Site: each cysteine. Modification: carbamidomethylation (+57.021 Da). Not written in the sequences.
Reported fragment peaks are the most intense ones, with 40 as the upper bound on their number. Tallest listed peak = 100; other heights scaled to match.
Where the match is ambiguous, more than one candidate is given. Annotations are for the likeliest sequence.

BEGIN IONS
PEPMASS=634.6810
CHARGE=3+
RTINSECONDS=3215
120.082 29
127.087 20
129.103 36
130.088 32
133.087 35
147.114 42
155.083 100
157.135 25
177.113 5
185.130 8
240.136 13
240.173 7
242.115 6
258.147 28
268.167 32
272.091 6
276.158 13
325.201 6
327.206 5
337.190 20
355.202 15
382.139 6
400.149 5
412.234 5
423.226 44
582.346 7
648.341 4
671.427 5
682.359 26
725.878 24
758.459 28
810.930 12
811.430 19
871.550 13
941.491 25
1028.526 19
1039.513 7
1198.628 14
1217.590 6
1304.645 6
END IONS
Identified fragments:
| m/z | ion |
|---|---|
| 147.11 | y1 +K |
| 276.16 | y2 +E |
| 423.23 | y3 +F |
| 1039.51 | y9 |
| 682.36 | y12^2 +PAR |
| 725.88 | y13^2 +S |
| 810.93 | y15^2 +GL |
| 185.13 | b2 +LA |
| 129.10 | y1-18 |
| 130.09 | y1-17 |
| 258.15 | y2-18 |
| 157.14 | a2 |
| 268.17 | internal PGL |
| 325.20 | internal PAR |
| 355.20 | internal PGLS |
| 412.23 | internal SPAR |
| 120.08 | imm F |
| 811.43 | y15^2+i |
Leading candidate: LAPGLSPARPLFGSDFEK [highly likely]
Explained intensity: 53%; Bond coverage: 8 of 17; From protein: Interferon regulatory factor 2-binding protein 1 (IRF2BP1, Q8IU81); Measured neutral mass: 1901.021 Da; Order not shown by the fragments: L1-A2, G4-L5, P7-R9, P10-D15

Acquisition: The sample was sourced from Homo sapiens. Fragmentation by HCD.